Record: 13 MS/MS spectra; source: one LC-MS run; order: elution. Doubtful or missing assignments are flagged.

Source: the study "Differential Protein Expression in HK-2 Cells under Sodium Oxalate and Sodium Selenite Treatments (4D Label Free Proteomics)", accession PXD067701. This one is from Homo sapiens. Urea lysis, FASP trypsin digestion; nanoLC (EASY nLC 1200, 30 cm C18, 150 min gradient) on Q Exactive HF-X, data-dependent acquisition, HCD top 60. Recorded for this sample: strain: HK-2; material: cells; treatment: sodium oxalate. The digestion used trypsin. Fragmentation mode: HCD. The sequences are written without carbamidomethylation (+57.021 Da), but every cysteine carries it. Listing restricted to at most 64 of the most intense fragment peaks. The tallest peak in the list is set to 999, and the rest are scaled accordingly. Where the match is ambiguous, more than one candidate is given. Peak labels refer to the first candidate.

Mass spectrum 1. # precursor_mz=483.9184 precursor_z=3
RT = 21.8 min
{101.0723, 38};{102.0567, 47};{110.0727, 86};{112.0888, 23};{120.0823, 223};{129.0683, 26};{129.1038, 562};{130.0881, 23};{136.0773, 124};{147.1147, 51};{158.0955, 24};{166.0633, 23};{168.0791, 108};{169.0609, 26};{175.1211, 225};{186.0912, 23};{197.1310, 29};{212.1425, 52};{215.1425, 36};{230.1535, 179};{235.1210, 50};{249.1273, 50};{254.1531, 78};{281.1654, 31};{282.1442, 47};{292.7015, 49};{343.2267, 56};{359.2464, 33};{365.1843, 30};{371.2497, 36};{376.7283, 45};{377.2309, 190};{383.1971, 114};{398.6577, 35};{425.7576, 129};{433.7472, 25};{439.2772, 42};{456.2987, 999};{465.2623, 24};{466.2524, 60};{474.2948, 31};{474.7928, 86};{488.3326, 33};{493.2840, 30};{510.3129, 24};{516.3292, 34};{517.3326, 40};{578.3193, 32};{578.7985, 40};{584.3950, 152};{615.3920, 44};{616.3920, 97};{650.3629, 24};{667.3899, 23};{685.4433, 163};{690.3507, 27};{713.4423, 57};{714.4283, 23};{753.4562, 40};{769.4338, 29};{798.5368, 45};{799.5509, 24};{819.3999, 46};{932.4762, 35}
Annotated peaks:
- immonium Q, 101.0723
- immonium F, 120.0823
- y(1)-H2O, 129.1038
- y(1)-NH3, 130.0881
- y(1), 147.1147
- a(2), 249.1273
- y(9)-NH3²⁺, 578.7985
- y(5), 690.3507
- y(6), 819.3999
- y(7), 932.4762
First choice: FEQLLEEEREK - 0.35

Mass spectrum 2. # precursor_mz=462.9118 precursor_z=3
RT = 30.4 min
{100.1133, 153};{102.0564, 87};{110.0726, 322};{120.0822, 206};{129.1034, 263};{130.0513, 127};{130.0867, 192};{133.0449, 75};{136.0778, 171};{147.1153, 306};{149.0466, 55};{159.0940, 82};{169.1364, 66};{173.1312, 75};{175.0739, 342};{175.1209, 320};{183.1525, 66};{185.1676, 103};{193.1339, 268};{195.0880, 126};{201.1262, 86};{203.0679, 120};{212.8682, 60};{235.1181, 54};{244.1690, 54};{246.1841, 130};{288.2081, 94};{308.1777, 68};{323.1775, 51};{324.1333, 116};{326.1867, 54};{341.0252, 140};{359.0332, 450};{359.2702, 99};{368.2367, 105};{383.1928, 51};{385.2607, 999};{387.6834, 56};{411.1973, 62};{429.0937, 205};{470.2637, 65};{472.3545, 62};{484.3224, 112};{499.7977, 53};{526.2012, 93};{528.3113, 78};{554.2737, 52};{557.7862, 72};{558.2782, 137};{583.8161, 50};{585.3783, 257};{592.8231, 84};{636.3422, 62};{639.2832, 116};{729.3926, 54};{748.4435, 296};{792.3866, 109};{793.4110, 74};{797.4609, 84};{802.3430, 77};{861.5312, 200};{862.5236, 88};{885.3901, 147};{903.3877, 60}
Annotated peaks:
- immonium E, 102.0564
- immonium H, 110.0726
- immonium Y, 136.0778
- internal TV-CO, 173.1312
- a(2), 175.0739
- y(1), 175.1209
- y(3)²⁺, 193.1339
- internal GH, 195.0880
- internal TV, 201.1262
- b(2), 203.0679
- y(2), 288.2081
- internal GHL, 308.1777
- internal EGH, 324.1333
- y(3)-NH3, 368.2367
- y(3), 385.2607
- y(4), 484.3224
- y(8)²⁺, 499.7977
- b(5), 526.2012
- y(9)²⁺, 528.3113
- y(10)-H2O²⁺, 583.8161
- y(5), 585.3783
- y(10)²⁺, 592.8231
- y(11)²⁺, 636.3422
- b(6), 639.2832
- y(6), 748.4435
- b(7), 802.3430
- y(7), 861.5312
- b(8)-H2O, 885.3901
- b(8), 903.3877
First choice: DSEGHLYTVPIR - 0.99

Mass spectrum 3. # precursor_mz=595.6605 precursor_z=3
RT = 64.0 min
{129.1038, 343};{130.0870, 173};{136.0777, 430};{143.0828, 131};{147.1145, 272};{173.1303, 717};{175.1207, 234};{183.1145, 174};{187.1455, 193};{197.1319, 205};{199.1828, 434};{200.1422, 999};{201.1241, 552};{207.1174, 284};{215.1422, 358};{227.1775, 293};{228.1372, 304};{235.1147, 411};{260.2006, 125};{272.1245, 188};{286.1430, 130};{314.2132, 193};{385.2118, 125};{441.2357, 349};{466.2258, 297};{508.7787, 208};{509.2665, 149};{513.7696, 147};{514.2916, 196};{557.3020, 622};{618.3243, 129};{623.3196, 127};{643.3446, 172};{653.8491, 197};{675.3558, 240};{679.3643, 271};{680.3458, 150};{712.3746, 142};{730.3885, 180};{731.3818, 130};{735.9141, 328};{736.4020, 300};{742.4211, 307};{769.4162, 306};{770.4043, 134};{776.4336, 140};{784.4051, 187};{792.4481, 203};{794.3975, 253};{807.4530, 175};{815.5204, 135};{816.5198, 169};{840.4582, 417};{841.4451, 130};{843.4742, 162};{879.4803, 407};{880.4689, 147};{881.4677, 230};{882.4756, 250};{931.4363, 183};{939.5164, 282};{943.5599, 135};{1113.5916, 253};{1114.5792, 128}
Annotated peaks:
- y(1)-H2O, 129.1038
- y(1)-NH3, 130.0870
- immonium Y, 136.0777
- y(1), 147.1145
- a(2), 200.1422
- b(2), 228.1372
- internal IGD, 286.1430
- y(7)²⁺, 385.2118
- b(5)-H2O, 557.3020
- y(13)-NH3²⁺, 653.8491
- y(6), 712.3746
- y(7), 769.4162
- y(15)-H2O²⁺, 770.4043
- y(8), 840.4582
- y(9), 939.5164
First choice: NIYAIGDVVAGPM[+15.9949]LAHK - 0.55

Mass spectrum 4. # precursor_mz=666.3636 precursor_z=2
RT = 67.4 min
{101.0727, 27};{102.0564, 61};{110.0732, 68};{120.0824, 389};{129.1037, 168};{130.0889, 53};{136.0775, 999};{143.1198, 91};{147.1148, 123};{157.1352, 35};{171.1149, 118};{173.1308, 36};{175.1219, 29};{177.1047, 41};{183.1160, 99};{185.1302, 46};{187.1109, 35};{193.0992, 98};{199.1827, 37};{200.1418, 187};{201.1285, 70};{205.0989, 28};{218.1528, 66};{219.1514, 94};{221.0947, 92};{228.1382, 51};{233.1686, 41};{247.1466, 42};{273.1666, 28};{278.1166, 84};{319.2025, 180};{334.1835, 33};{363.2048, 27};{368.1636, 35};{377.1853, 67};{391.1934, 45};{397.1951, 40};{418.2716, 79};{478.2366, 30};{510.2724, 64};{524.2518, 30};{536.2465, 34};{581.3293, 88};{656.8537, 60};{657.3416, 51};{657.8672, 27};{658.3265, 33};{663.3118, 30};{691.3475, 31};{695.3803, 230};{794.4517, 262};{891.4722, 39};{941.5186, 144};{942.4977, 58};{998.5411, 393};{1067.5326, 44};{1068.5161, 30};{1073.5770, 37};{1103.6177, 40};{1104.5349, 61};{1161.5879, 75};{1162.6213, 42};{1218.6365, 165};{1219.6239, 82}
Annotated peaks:
- immonium F, 120.0824
- y(1)-H2O, 129.1037
- y(1)-NH3, 130.0889
- immonium Y, 136.0775
- a(2), 143.1198
- y(1), 147.1148
- b(2), 171.1149
- internal GF-CO, 177.1047
- internal GY-CO, 193.0992
- y(2)-H2O, 200.1418
- y(2)-NH3, 201.1285
- internal GF, 205.0989
- y(2), 218.1528
- internal FV-CO, 219.1514
- internal GY, 221.0947
- internal FV, 247.1466
- internal NY, 278.1166
- y(3), 319.2025
- b(3), 334.1835
- internal YGF, 368.1636
- internal VNY, 377.1853
- y(4), 418.2716
- internal NYVT, 478.2366
- y(5), 581.3293
- y(6), 695.3803
- y(7), 794.4517
- y(8), 941.5186
- y(9), 998.5411
- y(11), 1218.6365
First choice: LGYGFVNYVTAK - 0.99

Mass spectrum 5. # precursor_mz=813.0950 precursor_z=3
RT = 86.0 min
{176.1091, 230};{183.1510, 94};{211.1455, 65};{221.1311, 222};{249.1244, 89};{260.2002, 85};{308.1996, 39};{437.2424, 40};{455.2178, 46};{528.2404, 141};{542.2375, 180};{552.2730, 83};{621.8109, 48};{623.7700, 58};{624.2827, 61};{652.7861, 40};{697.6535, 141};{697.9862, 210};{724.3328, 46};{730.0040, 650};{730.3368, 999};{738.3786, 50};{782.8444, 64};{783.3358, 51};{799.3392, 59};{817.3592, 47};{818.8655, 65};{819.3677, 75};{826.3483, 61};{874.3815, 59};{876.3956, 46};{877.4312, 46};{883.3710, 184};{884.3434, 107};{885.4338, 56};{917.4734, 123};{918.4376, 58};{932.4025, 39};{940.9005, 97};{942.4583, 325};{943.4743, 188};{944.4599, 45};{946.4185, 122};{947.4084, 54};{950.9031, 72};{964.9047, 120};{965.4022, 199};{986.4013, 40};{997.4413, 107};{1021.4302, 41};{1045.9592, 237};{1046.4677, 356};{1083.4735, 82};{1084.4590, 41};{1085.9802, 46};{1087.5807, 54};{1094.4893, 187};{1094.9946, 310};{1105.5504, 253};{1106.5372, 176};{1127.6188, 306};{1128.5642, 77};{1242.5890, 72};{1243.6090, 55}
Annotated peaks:
- y(2), 260.2002
First choice: SNIGIVSQEPVLFACSIMDNIK with an M+2 precursor - 0.35

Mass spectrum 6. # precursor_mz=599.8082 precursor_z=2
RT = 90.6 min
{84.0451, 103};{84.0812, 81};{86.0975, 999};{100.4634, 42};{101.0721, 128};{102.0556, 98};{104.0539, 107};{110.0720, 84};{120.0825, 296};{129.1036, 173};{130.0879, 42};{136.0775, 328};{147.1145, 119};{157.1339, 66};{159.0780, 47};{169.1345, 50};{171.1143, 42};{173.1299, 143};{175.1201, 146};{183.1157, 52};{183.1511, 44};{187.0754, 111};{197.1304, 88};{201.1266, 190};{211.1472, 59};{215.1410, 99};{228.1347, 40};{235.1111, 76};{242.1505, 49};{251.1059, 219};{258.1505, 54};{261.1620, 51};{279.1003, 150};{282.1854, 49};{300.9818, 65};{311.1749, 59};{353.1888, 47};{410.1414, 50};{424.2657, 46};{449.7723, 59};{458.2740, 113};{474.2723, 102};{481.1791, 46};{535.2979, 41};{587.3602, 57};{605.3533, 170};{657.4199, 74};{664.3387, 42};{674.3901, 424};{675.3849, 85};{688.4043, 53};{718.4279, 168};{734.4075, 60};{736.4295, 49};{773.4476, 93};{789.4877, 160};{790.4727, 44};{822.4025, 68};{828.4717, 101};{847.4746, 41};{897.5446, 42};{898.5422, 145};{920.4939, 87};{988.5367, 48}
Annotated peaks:
- immonium L/I, 86.0975
- immonium M, 104.0539
- immonium F, 120.0825
- immonium Y, 136.0775
- y(1), 175.1201
- a(2), 251.1059
- b(2), 279.1003
- b(3), 410.1414
- y(4), 458.2740
- b(4), 481.1791
- y(6), 718.4279
First choice: DYMALFPSVR - 0.70

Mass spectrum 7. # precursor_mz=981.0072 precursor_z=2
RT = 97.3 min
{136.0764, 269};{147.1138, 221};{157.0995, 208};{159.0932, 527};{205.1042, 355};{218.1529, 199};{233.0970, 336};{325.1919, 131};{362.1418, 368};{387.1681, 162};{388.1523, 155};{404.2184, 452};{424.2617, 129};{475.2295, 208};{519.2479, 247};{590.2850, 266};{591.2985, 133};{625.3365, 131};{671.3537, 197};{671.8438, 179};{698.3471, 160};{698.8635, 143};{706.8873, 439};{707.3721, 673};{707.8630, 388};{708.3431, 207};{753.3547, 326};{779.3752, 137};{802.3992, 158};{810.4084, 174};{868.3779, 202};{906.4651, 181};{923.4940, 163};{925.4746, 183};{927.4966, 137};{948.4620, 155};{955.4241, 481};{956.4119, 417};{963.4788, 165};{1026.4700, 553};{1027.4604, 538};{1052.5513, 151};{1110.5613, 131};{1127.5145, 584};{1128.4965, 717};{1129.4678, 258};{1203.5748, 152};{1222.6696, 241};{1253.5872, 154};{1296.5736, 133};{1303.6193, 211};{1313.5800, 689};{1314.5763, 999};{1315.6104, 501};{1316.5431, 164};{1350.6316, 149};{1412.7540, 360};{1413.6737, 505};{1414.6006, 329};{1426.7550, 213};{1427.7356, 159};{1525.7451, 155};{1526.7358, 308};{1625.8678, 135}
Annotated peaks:
- y(1), 147.1138
- b(4), 388.1523
- y(17)²⁺, 923.4940
- y(11), 1222.6696
- y(13), 1426.7550
First choice: DTGNFGFGIQEHIDLGIK - 0.45

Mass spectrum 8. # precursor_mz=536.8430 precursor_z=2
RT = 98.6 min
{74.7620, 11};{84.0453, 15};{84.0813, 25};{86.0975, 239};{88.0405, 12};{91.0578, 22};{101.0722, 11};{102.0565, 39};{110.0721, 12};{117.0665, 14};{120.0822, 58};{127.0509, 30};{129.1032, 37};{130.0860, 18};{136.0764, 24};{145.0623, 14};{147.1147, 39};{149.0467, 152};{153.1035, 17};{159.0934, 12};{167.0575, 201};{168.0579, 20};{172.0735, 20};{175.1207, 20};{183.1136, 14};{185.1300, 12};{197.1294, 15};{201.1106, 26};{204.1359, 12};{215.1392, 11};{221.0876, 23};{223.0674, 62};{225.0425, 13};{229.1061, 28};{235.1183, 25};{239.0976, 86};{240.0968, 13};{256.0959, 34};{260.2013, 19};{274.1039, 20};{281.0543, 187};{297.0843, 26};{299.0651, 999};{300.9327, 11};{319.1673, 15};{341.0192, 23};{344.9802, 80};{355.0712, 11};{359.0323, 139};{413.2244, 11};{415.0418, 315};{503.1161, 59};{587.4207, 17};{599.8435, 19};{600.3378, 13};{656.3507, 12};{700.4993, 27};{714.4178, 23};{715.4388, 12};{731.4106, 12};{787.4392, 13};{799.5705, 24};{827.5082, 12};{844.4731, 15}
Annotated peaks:
- immonium E-H2O, 84.0453
- immonium K-NH3, 84.0813
- immonium L/I, 86.0975
- immonium E, 102.0565
- a(2), 117.0665
- b(2)-H2O, 127.0509
- y(1)-H2O, 129.1032
- y(1)-NH3, 130.0860
- b(2), 145.0623
- y(1), 147.1147
- b(3)-H2O, 256.0959
- y(2), 260.2013
- b(3), 274.1039
- y(5), 587.4207
- y(6), 700.4993
- y(7), 799.5705
First choice: GSEVLTLLLK - 0.85

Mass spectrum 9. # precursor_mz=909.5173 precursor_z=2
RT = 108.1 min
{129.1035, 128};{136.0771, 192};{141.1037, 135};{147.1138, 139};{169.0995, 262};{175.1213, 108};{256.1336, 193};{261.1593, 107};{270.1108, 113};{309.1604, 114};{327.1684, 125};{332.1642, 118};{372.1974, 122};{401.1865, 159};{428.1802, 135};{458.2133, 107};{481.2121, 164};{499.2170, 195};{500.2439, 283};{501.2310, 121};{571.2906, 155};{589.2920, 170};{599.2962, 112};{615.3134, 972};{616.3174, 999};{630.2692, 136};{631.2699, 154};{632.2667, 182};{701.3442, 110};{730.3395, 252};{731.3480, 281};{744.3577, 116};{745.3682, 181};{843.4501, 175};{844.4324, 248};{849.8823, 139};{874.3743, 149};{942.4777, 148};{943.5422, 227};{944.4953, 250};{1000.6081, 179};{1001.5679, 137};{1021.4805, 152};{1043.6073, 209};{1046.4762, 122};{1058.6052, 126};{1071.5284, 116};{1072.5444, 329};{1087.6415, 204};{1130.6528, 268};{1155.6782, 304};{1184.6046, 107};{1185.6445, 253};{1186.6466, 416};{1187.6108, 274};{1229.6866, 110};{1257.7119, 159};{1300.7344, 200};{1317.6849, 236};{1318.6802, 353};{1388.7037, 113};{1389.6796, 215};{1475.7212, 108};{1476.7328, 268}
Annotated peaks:
- y(1)-H2O, 129.1035
- y(1), 147.1138
- b(3), 332.1642
- b(4)-H2O, 401.1865
- b(5)-H2O, 500.2439
- b(6)-H2O, 571.2906
- b(6), 589.2920
- y(9), 1043.6073
- y(10), 1130.6528
- b(12), 1187.6108
- y(11), 1229.6866
- y(12), 1300.7344
First choice: SPFSVAVSPSLDLSK[+43.0058]IK - 0.30

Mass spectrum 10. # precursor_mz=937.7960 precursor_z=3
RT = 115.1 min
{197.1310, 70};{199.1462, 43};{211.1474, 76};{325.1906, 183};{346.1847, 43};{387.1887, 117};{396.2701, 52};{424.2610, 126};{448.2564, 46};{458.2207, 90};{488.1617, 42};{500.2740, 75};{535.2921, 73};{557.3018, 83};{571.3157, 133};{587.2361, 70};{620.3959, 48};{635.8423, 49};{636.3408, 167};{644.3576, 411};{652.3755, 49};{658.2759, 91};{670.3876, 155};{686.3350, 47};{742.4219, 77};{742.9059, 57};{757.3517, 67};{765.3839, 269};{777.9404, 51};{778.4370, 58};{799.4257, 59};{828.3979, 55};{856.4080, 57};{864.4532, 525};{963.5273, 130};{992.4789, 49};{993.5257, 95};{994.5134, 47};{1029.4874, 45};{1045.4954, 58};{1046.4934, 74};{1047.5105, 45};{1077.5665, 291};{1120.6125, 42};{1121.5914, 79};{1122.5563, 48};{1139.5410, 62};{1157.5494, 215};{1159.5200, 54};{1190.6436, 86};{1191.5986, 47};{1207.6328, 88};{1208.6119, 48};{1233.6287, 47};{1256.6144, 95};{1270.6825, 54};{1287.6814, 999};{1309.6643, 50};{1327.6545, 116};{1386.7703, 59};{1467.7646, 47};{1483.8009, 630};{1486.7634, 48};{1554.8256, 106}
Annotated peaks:
- y(5)²⁺, 325.1906
- b(4), 387.1887
- y(7), 864.4532
- y(8), 963.5273
- y(11)-H2O, 1309.6643
- y(11), 1327.6545
First choice: ADSLVEGTSSRYSMYNSVSQKLM[+15.9949]AK[+43.0058] - 0.30 / ADSLVEGTSSRYSMYNSVSQK[+43.0058]LM[+15.9949]AK - 0.05
Positional isomers that this scan does not fully resolve.

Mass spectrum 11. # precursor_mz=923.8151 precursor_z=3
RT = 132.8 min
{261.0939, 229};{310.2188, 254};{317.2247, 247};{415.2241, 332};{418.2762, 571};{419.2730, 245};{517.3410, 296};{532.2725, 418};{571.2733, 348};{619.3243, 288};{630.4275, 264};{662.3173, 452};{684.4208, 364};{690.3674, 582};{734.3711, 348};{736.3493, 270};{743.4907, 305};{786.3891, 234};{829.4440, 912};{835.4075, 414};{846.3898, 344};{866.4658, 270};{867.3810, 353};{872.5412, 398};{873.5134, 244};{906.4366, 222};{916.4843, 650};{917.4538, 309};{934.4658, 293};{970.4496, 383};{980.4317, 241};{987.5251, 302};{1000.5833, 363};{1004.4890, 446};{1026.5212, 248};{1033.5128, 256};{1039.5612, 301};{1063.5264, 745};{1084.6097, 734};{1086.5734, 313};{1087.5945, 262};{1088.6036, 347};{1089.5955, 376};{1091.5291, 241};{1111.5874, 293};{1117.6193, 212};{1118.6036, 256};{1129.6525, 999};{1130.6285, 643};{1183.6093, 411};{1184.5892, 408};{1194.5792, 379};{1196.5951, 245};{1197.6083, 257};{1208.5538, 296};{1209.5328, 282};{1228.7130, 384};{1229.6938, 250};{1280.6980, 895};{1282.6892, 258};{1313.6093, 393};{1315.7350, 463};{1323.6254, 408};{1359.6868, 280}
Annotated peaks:
- y(3), 317.2247
- y(4), 418.2762
- y(5), 517.3410
- b(10)²⁺, 532.2725
- b(6), 619.3243
- y(6), 630.4275
- b(12)²⁺, 662.3173
- b(7), 690.3674
- y(7), 743.4907
- y(8), 872.5412
- b(10), 1063.5264
- y(10), 1129.6525
- b(11), 1194.5792
- y(11), 1228.7130
- y(12), 1315.7350
- b(12), 1323.6254
First choice: APIHAEAPEFMEMSVEQEILVTGIK - 0.99

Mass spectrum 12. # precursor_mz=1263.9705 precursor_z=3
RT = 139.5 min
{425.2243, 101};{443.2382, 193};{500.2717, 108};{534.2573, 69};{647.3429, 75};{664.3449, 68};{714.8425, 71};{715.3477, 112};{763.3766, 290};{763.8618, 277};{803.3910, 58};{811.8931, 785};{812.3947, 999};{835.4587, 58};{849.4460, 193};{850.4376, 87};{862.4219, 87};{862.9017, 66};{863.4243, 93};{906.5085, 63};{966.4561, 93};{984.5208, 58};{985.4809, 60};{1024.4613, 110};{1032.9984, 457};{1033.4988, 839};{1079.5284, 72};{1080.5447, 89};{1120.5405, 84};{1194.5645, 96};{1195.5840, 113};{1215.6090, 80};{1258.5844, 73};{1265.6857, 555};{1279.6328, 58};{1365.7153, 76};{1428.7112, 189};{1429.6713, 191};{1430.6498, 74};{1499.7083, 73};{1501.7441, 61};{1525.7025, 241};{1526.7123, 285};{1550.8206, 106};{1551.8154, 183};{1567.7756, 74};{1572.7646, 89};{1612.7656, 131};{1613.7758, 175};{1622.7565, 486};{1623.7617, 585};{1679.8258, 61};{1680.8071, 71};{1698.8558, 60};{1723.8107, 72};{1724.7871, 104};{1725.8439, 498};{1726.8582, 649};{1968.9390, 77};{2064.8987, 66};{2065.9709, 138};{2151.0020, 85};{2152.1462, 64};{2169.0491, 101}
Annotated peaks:
- y(7)²⁺, 425.2243
- y(4), 500.2717
- b(5), 534.2573
- b(6), 647.3429
- y(12)²⁺, 714.8425
- y(12)²⁺+i, 715.3477
- y(14)²⁺, 811.8931
- y(14)²⁺+i, 812.3947
- y(15)²⁺, 862.4219
- b(15)²⁺, 863.4243
- y(18)²⁺, 1032.9984
- y(18)²⁺+i, 1033.4988
- y(19)-H2O²⁺, 1080.5447
- b(10), 1120.5405
- y(10), 1194.5645
- b(11)-H2O, 1215.6090
- y(13), 1525.7025
- y(13)+i, 1526.7123
- b(14), 1612.7656
- b(14)+i, 1613.7758
- y(14), 1622.7565
- y(14)+i, 1623.7617
- y(15), 1723.8107
- b(15), 1725.8439
- b(15)+i, 1726.8582
First choice: LAFDSILCEALQHNLPPFTPPPHTEDSVYPMPR - 0.90

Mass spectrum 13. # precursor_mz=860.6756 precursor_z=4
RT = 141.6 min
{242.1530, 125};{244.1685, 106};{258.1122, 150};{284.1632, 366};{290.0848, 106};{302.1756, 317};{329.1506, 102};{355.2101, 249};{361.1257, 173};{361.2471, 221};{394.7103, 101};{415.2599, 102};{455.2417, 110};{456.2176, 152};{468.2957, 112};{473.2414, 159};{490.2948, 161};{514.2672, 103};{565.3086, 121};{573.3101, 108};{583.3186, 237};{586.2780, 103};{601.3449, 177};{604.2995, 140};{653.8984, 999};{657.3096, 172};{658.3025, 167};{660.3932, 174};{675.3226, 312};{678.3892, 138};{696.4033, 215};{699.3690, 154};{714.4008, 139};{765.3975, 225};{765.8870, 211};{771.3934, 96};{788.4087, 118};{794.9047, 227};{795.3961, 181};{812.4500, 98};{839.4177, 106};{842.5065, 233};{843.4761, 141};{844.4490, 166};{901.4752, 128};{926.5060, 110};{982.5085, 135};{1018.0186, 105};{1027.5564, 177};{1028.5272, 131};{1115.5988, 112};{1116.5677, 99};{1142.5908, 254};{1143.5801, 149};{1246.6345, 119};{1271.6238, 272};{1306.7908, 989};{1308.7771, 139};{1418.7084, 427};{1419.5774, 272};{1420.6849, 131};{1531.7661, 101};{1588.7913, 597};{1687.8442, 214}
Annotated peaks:
- internal QEA, 329.1506
- y(3), 355.2101
- y(8)-NH3²⁺, 455.2417
- b(5)-NH3, 456.2176
- y(4), 468.2957
- b(5), 473.2414
- y(9)²⁺, 514.2672
- b(6)-H2O, 586.2780
- b(7)-H2O, 657.3096
- b(7)-NH3, 658.3025
- b(7), 675.3226
- y(6), 699.3690
- b(8), 788.4087
- y(14)²⁺, 794.9047
- y(7), 812.4500
- y(15)²⁺, 844.4490
- y(8), 926.5060
- y(17)²⁺, 982.5085
- y(18)²⁺, 1018.0186
- y(9), 1027.5564
- y(10), 1142.5908
- y(11), 1271.6238
- y(25)²⁺, 1418.7084
- y(13), 1531.7661
- y(14), 1588.7913
- y(15), 1687.8442
First choice: QSSAVMALQEACEAYLVGLFEDTNLCAIHAK - 0.99